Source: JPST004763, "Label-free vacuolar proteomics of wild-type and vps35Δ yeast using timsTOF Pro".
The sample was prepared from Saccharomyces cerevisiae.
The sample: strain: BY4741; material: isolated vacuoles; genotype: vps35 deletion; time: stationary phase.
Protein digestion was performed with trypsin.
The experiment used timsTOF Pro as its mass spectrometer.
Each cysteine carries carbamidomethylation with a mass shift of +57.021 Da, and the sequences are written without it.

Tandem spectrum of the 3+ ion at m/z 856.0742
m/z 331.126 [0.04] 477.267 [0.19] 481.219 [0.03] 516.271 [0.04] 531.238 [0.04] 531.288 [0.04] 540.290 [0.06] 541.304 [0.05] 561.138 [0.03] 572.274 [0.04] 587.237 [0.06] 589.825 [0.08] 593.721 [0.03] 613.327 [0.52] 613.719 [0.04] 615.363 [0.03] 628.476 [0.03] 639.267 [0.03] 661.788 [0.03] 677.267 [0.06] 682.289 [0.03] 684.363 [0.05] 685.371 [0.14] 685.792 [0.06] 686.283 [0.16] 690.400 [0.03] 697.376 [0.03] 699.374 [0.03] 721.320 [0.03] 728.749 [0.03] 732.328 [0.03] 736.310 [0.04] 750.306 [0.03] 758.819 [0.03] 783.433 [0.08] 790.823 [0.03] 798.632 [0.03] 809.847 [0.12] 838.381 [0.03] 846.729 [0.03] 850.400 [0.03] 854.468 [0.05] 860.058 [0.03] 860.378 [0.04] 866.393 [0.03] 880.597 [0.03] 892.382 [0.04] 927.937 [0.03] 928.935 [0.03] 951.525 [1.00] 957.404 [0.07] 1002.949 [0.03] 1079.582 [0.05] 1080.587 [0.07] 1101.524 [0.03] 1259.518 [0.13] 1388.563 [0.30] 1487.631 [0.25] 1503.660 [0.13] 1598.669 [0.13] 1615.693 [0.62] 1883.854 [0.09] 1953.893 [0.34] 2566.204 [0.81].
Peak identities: b3 (331.126), y5 (516.271), y11-H2O 2+ (531.288), y11 2+ (540.290), b10 2+ (587.237), y12 2+ (589.825), y6 (613.327), y7 (684.363), b12-H2O 2+ (685.792), b12-NH3 2+ (686.283), y14 2+ (697.376), y8 (783.433), parent-NH3 3+ (850.400), y9 (854.468), b16 2+ (892.382), y10 (951.525), b8 (957.404), y11 (1079.582), b12 (1388.563), b13 (1487.631), b14-NH3 (1598.669), b14 (1615.693), b18 (1953.893), parent (2566.204)
Potential peptides: {"NESFHDNLSESQVQPAVAPPNTGK": 0.90}
Modified residues: none
Calculated monoisotopic mass: 2565.2096 Da
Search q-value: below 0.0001
Taxon: Saccharomyces cerevisiae
Neutral mass: 2565.201 Da